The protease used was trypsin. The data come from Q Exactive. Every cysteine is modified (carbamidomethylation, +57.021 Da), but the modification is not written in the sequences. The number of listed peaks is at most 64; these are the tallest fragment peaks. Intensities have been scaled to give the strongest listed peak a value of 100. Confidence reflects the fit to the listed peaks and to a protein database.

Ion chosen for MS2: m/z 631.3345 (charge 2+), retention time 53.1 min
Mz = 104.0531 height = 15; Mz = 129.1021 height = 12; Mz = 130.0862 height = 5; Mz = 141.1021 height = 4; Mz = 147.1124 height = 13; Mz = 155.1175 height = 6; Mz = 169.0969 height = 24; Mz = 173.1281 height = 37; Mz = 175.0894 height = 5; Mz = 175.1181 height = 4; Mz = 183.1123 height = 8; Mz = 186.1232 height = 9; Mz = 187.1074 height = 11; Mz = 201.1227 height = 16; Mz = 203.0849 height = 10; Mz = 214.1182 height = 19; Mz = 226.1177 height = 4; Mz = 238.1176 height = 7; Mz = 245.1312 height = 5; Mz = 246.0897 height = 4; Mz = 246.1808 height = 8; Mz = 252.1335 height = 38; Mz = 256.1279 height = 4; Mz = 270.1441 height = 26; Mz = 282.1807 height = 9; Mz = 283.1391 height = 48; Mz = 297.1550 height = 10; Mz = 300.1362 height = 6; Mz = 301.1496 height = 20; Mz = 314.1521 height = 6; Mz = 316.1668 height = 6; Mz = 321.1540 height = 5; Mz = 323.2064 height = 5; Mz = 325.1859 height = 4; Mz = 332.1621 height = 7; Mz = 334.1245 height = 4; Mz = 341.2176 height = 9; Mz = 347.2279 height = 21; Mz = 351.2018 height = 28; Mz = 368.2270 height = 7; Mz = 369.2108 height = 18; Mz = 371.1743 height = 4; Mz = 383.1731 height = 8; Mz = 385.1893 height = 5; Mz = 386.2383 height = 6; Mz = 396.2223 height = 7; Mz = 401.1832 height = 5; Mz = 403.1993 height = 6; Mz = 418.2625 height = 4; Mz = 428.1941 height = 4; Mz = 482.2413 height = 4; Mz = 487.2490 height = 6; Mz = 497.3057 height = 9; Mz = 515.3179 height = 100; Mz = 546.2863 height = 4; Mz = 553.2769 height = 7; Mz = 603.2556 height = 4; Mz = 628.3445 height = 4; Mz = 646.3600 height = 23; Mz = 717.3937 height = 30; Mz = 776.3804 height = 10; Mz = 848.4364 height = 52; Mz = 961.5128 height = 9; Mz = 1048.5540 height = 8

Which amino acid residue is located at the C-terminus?
Lysine, i.e. K.

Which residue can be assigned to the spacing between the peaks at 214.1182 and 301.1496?
The gap amounts to 87.0314; the matching residue is serine (S) at residue mass 87.0320.

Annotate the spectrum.
147.1124: y1; 246.1808: y2; 347.2279: y3; 418.2625: y4; 515.3179: y5; 646.3600: y6; 717.3937: y7; 848.4364: y8; 961.5128: y9; 1048.5540: y10; 214.1182: b3; 301.1496: b4; 129.1021: y1-H2O; 130.0862: y1-NH3; 497.3057: y5-H2O; 628.3445: y6-H2O; 283.1391: b4-H2O; 396.2223: b5-H2O; 186.1232: a3; 141.1021: internal PA-CO; 169.0969: internal PA; 173.1281: internal SI-CO; 175.0894: internal MA-CO; 183.1123: internal SI-H2O; 187.1074: internal VS; 201.1227: internal SI; 203.0849: internal MA; 245.1312: internal IM; 252.1335: internal PAT-H2O; 270.1441: internal PAT; 300.1362: internal AMP; 314.1521: internal SIM-H2O; 316.1668: internal IMA; 332.1621: internal SIM; 334.1245: internal MAM; 369.2108: internal PATV; 371.1743: internal AMPA; 401.1832: internal MPAT; 403.1993: internal SIMA; 104.0531: Imm-M

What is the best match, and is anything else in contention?
GGVSIMAMPATVK (99%)

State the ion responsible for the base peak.
Ion y5 is the peak at m/z 515.3179: the last 5 residues (PATVK), charge 1+.

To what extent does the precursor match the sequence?
Since the calculated m/z is 631.3358, the error works out to -2.0 ppm.